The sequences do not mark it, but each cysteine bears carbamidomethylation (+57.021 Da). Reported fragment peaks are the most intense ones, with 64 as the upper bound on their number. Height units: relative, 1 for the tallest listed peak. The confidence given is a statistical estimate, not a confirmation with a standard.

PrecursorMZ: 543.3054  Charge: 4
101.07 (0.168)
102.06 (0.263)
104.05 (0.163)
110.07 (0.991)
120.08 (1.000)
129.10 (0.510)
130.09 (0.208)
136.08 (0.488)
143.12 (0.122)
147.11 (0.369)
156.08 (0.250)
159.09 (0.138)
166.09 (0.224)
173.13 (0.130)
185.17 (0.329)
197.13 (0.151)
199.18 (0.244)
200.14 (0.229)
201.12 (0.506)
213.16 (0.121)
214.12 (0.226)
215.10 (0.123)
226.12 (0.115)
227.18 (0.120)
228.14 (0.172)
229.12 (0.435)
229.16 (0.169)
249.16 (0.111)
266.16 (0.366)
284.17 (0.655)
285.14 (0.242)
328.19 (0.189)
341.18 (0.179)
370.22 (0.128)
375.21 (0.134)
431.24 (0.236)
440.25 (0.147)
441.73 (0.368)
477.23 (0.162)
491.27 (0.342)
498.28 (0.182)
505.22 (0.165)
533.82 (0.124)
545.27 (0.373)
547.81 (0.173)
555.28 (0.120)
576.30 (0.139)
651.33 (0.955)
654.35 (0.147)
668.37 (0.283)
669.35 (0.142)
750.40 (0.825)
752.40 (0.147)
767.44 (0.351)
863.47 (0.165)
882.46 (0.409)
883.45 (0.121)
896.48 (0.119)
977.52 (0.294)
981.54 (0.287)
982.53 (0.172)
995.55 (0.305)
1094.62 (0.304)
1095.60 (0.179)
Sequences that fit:
1) VPDKVDLVDLVNIVGYFHK (0.98)
Molecular formula: C102H160N24O28 | Theoretical neutral mass: 2169.1834 Da | Precursor mass error: +4.2 ppm | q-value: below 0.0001 | Order not fixed by the main ion series: V1-P2, D3-K4, V5-D6, V8-D9, G15-Y16
Identified fragments: imm H = 110.07, imm F = 120.08, y1-H2O = 129.10, y1-NH3 = 130.09, imm Y = 136.08, y1 = 147.11, internal LV-CO = 185.17, b2 = 197.13, internal NI-CO = 200.14, internal DL-CO = 201.12, internal LV = 213.16, internal VN = 214.12, internal VD = 215.10, internal NI = 228.14, internal DL = 229.12, y2-H2O = 266.16, y2 = 284.17, internal FH = 285.14, internal VDL = 328.19, internal PDK = 341.18, y3 = 431.24, b4 = 440.25, b9(2+) = 491.27, internal GYFH = 505.22, b10(2+) = 547.81, internal PDKVD = 555.28, y4-H2O = 576.30, y5 = 651.33, b6 = 654.35, internal PDKVDL = 668.37, y6 = 750.40, b7 = 767.44, y7 = 863.47, y8 = 977.52, b9 = 981.54, b10 = 1094.62

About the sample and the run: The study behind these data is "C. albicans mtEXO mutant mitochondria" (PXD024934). The sample derives from Candida albicans. Recorded for this sample: material: isolated mitochondria; extract: FASP trypsin digest. Cleavage enzyme: trypsin. The peptide ions were fragmented by HCD; the mass spectrometer was LTQ Orbitrap Elite.